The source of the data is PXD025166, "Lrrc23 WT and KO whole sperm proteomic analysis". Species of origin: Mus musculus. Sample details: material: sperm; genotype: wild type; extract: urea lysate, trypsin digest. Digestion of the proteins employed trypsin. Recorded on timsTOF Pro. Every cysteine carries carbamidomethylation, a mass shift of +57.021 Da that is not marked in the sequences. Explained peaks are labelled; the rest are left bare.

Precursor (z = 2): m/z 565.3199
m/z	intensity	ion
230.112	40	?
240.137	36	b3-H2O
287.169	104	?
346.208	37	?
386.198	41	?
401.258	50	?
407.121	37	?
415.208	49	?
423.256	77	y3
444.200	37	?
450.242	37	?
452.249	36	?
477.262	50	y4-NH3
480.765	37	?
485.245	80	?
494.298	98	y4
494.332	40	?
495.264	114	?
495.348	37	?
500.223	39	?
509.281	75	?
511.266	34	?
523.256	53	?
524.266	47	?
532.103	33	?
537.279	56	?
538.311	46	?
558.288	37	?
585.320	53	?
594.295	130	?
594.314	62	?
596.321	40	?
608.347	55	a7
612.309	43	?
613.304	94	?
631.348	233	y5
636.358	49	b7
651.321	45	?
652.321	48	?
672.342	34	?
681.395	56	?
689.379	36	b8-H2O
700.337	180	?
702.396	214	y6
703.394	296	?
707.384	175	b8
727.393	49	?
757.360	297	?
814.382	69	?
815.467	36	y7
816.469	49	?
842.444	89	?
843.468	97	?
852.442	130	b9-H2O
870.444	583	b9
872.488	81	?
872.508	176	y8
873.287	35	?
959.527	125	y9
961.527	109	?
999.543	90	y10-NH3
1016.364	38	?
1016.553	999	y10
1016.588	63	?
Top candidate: IGSGLAHAYIK
Est. probability: 99%
PTMs: none | Calculated mass: 1128.6291 Da | Explained intensity: 49% | Bond coverage: 9 of 10 | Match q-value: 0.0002 | Protein match: Leucine-rich repeat-containing protein 23 (Lrrc23, O35125) | Residues: 60-70 | Precursor neutral mass: 1128.625 Da